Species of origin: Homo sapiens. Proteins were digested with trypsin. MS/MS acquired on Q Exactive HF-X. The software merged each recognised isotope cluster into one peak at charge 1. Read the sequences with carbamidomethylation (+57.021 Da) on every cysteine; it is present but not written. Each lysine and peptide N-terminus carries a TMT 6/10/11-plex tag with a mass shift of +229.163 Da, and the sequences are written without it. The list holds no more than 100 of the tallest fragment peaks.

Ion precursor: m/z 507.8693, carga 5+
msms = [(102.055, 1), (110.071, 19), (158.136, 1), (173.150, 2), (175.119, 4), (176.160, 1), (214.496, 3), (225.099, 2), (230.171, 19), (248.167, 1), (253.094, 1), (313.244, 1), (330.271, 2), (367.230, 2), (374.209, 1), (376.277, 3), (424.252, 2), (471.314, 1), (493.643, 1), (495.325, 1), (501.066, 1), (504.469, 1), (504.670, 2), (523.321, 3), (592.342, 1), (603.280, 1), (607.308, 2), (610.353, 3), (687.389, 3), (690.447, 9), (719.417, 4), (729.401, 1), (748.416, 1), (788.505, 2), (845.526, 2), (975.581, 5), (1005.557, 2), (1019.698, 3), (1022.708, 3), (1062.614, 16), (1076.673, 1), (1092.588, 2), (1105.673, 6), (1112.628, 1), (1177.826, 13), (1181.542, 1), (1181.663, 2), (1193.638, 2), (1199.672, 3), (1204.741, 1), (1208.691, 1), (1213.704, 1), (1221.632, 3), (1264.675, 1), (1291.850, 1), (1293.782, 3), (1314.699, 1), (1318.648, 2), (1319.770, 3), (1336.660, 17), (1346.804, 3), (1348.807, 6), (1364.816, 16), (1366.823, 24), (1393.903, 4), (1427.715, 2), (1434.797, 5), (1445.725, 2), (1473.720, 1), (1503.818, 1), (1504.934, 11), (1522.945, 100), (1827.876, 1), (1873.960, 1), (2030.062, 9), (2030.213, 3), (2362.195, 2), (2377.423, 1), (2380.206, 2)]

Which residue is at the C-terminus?
R, that is, arginine.

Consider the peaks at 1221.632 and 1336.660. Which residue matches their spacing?
The distance between the peaks is 115.028, which fits the residue mass of aspartate (D), 115.027.

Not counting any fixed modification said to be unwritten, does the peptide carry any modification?
Negative.

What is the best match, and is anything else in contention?
SNKGCSEDHSGLDAKSR - confident, 99%

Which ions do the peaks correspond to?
{"230.171": "cleaved tag", "110.071": "Imm-H", "1336.660": "b8", "1062.614": "y8", "690.447": "y4", "975.581": "y7", "175.119": "y1", "1199.672": "y9", "1221.632": "b7", "845.526": "b4", "1005.557": "b5", "1092.588": "b6", "1445.725": "a9", "504.670": "precursor-17^5 13C", "1181.663": "y9-18", "1318.648": "b8-18", "788.505": "b3", "1193.638": "a7", "1473.720": "b9", "1314.699": "y10", "504.469": "precursor-17^5", "1827.876": "b13-18", "102.055": "Imm-E"}

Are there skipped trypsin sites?
2 missed: after K3 and K15.

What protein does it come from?
Protein PRRC2B (PRRC2B, Q5JSZ5), residues 1180 to 1196.

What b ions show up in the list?
b3, b4, b5, b6, b7, b8 and b9.

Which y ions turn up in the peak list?
y1, y4, y7, y8, y9 and y10.